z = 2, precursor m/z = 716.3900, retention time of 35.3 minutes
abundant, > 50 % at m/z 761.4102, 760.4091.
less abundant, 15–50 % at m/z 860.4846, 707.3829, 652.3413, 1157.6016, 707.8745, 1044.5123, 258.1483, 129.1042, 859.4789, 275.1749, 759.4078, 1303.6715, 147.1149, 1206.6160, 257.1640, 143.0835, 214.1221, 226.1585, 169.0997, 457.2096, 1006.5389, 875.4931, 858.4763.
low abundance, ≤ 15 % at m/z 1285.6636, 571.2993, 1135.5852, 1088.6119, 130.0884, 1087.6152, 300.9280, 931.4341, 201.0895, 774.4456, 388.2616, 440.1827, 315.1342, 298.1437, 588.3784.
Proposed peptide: KPAEMTGESLIQK (prob. 99%)
Modifications: none; Calculated mass: 1430.7439 Da; Bond coverage: 11 of 12; From protein: 2,3-bisphosphoglycerate-independent phosphoglycerate mutase (gpmI, A0A2R7ZYQ7); Organism: Carnobacterium divergens; Measured neutral mass: 1430.765 Da
Explained peaks: 147.1149 = y1+; 275.1749 = y2+; 388.2616 = y3+; 588.3784 = y5+; 774.4456 = y7+; 875.4931 = y8+; 1006.5389 = y9+; 1135.5852 = y10+; 1206.6160 = y11+; 1303.6715 = y12+; 652.3413 = y12++; 226.1585 = b2+; 931.4341 = b9+; 1044.5123 = b10+; 1157.6016 = b11+; 1285.6636 = b12+; 129.1042 = y1-H2O+; 130.0884 = y1-NH3+; 257.1640 = y2-H2O+; 258.1483 = y2-NH3+; 858.4763 = y8-NH3+; 457.2096 = b9-H2O++; 707.3829 = p-H2O++; 707.8745 = p-NH3++; 169.0997 = internal PA; 201.0895 = internal AE; 298.1437 = internal PAE

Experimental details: Sample conditions: material: bacterial cells; medium: meat simulation medium; time: exponential growth phase. The sample was digested using trypsin. The peptide ions were fragmented by HCD; the mass spectrometer was Q Exactive HF-X.